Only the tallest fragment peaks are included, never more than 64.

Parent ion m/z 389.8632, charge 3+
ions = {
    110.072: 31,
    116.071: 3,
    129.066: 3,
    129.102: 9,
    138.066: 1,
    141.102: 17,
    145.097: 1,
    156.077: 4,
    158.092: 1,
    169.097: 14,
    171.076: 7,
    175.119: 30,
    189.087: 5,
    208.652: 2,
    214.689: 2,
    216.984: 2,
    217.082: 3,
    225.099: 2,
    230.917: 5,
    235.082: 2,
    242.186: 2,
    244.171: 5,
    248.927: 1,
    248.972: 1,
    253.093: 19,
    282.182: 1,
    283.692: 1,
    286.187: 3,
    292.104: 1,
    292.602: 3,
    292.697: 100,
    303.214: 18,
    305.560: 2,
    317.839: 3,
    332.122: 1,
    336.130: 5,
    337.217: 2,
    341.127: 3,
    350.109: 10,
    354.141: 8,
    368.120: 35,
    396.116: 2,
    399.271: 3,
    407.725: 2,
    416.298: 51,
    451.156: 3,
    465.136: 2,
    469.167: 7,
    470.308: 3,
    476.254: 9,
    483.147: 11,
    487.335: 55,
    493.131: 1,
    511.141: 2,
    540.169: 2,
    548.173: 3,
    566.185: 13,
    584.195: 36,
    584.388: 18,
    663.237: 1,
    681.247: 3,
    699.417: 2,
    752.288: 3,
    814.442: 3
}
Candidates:
1. TDHDDPALKR	99%
Elemental formula: C48H78N16O18
Calculated monoisotopic mass: 1166.5680 Da
Error: -0.2 ppm
Matched intensity: 88%
Organism: Mus musculus
Measured neutral mass: 1166.568 Da
Residues whose order the peaks leave open: T1-D2
Explained peaks:
ion	m/z
y1	175.12
y2	303.21
y3	416.30
y3++	208.65
y4	487.34
y4++	244.17
y5	584.39
y5++	292.70
y6	699.42
y7	814.44
y7++	407.73
y8++	476.25
y8+++	317.84
b2	217.08
b3	354.14
b4	469.17
b5	584.20
b5++	292.60
b6	681.25
b6++	341.13
b7	752.29
y1-NH3	158.09
y2-NH3	286.19
y3-NH3	399.27
y4-NH3	470.31
b3-H2O	336.13
b4-H2O	451.16
b5-H2O	566.19
b6-H2O	663.24
b6-H2O++	332.12
a2	189.09
int PA-CO	141.10
int PA	169.10
int DH-CO	225.10
int LK	242.19
int DH	253.09
int PAL	282.18
int DHD	368.12
int DHDD	483.15
immonium H	110.07

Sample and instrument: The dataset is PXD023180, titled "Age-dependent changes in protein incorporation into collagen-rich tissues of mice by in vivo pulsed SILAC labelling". This one is from Mus musculus. Sample details: treatment: pulsed SILAC heavy lysine diet. The sample was digested using trypsin. The fragmentation method was HCD.